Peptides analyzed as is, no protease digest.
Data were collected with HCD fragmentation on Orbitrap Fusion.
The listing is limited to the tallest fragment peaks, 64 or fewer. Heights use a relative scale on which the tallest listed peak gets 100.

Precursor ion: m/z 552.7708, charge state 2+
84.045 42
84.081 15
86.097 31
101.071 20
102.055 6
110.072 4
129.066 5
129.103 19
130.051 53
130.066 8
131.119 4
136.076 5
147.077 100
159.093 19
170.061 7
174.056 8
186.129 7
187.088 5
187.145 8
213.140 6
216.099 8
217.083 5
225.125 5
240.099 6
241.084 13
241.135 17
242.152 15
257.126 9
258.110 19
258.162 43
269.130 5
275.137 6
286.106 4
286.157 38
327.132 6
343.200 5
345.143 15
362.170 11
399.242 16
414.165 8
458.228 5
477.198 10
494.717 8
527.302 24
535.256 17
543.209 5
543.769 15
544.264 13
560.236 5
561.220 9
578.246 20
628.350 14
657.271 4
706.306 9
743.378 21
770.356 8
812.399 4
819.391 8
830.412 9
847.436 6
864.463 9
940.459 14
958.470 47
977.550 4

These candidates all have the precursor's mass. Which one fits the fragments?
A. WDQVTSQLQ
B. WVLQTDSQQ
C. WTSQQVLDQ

Option B. Counting the matched b and y ions gives 2 for A, 14 for B and 2 for C.

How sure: 0.99
Matched peaks:
84.045: immonium Q-NH3
86.097: immonium L/I
101.071: immonium Q
129.066: y1-H2O+
130.051: y1-NH3+
147.077: y1+
159.093: immonium W
216.099: int(SQ)
217.083: int(TD)
242.152: int(LQ)
257.126: y2-H2O+
258.110: y2-NH3+
258.162: a2+
275.137: y2+
286.157: b2+
343.200: int(LQT)
345.143: y3-NH3+
362.170: y3+
399.242: b3+
458.228: int(LQTD)
477.198: y4+
527.302: b4+
543.769: parent-H2O++
544.264: parent-NH3++
560.236: y5-H2O+
561.220: y5-NH3+
578.246: y5+
628.350: b5+
706.306: y6+
743.378: b6+
812.399: b7-H2O+
819.391: y7+
830.412: b7+
940.459: b8-H2O+
958.470: b8+